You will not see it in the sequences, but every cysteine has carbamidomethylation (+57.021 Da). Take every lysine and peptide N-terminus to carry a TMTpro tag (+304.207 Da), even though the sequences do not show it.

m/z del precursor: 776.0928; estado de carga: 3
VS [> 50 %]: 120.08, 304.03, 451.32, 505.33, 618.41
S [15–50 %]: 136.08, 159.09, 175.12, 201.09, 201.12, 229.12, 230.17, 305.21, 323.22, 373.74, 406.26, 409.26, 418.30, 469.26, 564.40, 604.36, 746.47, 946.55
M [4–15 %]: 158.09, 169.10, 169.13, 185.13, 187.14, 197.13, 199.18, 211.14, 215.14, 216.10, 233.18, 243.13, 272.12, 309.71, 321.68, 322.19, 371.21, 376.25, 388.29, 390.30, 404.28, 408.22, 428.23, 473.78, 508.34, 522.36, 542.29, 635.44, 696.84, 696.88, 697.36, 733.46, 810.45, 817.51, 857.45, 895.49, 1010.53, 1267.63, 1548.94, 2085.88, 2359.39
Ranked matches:
1. TVIQAEIDAAAELIDFFR (prob. 0.99)
Mods: only the fixed ones | Error: +1.1 ppm | Share of listed intensity explained: 38% | Bond coverage: 13 of 17 | Neutral mass: 2325.257 Da | Order taken from the database: D8-A10, A11-E12, I14-D15
Explained peaks: y_1 = 175.12, y_2 = 322.19, y_3 = 469.26, y_5 = 697.36, y_6 = 810.45, y_8 = 1010.53, y_11 = 1267.63, b_1 = 406.26, b_2 = 505.33, b_3 = 618.41, b_4 = 746.47, b_5 = 817.51, b_6 = 946.55, y_1-NH3 = 158.09, int. AAE = 272.12, imm(F) = 120.08, cleaved tag = 305.21

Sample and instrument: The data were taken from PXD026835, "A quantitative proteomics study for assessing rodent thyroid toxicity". The sample material stems from Rattus norvegicus. Conditions of this sample: strain: Wistar (RjHan:WI), male; material: liver; fraction: 2. The peptides come from proteins digested with trypsin. The spectra come from Q Exactive HF, and fragmentation was by HCD.